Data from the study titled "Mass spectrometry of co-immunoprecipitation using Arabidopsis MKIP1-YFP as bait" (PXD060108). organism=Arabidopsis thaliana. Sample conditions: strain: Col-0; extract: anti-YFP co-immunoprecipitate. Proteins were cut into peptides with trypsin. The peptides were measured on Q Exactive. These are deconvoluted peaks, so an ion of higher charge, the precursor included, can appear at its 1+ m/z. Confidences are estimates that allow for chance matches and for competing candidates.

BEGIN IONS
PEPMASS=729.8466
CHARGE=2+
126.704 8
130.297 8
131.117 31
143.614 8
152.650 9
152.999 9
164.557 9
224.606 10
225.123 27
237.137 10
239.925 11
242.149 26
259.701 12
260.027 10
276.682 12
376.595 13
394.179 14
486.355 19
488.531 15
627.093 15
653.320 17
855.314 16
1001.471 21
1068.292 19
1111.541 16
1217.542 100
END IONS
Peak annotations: 1217.542 is y12; 225.123 is b2-NH3; 242.149 is b2; 1001.471 is y10; 653.320 is y6
Peptide candidates:
1. IQTDGGFSFGSSQK (0.60)
Neutral mass: 1457.679 Da